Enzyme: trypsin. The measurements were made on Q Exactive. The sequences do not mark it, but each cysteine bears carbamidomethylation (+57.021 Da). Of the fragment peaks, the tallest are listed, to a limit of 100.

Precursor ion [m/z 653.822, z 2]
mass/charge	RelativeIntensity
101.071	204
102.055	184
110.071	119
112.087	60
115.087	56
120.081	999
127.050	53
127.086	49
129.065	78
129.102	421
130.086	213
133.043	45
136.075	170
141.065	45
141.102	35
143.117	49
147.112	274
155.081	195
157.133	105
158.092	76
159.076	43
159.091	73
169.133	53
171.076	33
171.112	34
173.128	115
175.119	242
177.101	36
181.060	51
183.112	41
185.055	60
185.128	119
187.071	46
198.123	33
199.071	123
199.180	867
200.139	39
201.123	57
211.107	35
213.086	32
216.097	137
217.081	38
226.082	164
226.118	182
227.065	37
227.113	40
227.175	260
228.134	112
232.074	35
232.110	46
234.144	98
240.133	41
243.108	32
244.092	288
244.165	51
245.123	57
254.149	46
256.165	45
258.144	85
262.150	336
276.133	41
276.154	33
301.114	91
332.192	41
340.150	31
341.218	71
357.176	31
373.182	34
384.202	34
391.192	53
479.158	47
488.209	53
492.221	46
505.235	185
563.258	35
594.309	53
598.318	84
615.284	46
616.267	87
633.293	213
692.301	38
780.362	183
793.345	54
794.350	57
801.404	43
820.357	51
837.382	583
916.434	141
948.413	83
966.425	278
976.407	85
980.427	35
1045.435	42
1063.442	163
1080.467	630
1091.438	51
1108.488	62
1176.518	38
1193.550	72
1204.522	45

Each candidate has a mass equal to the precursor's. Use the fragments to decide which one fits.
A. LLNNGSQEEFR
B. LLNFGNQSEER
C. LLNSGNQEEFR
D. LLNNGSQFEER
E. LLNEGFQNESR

E
How many b and y ions does each candidate match? 6 for A, 6 for B, 6 for C, 6 for D and 12 for E.

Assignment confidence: confident, 99%
Interpreted peaks:
101.071 → imm Q
102.055 → imm E
112.087 → imm R-NH3
120.081 → imm F
158.092 → y1-NH3
159.076 → int(EG-CO)
175.119 → y1
187.071 → int(EG)
199.071 → int(ES-H2O)
199.180 → a2
200.139 → int(LN-CO)
216.097 → int(NE-CO)
217.081 → int(ES)
226.082 → int(NE-H2O)
227.175 → b2
228.134 → int(LN)
243.108 → int(QN)
244.092 → int(NE)
245.123 → y2-NH3
262.150 → y2
276.133 → int(FQ)
301.114 → int(NEG)
341.218 → b3
357.176 → int(LNE)
373.182 → y3-H2O
391.192 → y3
488.209 → y4-NH3
505.235 → y4
615.284 → y5-H2O
616.267 → y5-NH3
633.293 → y5
780.362 → y6
820.357 → y7-NH3
837.382 → y7
948.413 → y8-H2O
966.425 → y8
1063.442 → y9-NH3
1080.467 → y9
1176.518 → y10-NH3
1193.550 → y10